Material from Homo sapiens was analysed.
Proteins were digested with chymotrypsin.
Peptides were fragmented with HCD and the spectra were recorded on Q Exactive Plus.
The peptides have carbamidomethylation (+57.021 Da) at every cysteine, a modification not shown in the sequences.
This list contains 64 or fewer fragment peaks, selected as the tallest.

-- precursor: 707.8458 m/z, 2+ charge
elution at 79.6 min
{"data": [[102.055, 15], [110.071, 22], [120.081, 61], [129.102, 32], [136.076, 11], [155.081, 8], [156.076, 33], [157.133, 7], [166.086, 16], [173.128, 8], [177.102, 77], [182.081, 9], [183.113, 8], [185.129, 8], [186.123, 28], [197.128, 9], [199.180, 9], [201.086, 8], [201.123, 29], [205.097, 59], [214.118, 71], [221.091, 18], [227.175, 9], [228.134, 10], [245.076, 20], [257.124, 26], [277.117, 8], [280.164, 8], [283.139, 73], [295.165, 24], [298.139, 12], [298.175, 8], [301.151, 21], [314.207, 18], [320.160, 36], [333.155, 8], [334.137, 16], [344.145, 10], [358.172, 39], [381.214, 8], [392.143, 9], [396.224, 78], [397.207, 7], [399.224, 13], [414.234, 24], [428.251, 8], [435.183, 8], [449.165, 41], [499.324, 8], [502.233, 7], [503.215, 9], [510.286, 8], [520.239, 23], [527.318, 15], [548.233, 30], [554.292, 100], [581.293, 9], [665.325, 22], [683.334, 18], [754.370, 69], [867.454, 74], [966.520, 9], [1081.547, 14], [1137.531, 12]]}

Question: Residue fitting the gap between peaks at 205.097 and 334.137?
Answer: Measured gap 129.040 versus residue mass 129.043: a match to glutamate (E).

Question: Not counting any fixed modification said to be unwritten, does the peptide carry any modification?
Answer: Negative.

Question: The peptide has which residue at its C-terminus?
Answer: H (histidine).

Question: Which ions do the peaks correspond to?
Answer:
* 156.08 = y1+ +H
* 257.12 = y2+ +T
* 358.17 = y3+ +T
* 554.29 = y5+ +PV
* 683.33 = y6+ +E
* 754.37 = y7+ +A
* 867.45 = y8+ +I
* 966.52 = y9+ +V
* 1081.55 = y10+ +D
* 205.10 = b2+ +GF
* 334.14 = b3+ +E
* 449.17 = b4+ +D
* 548.23 = b5+ +V
* 665.33 = y6-H2O+
* 177.10 = a2+
* 520.24 = a5+
* 157.13 = int IA-CO
* 173.13 = int VT-CO
* 183.11 = int VT-H2O
* 185.13 = int IA
* 197.13 = int PV
* 201.09 = int AE
* 201.12 = int VT
* 245.08 = int ED
* 277.12 = int FE
* 280.16 = int PVT-H2O
* 298.14 = int AEP
* 298.18 = int PVT
* 344.15 = int EDV
* 392.14 = int FED
* 397.21 = int AEPV
* 399.22 = int DVIA
* 102.06 = immonium E
* 110.07 = immonium H
* 120.08 = immonium F

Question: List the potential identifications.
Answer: GFEDVIAEPVTTH
Certainty: 0.99

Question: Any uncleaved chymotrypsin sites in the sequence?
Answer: The count is 1, after F2.

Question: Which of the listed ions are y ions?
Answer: y1, y2, y3, y5, y6, y7, y8, y9 and y10.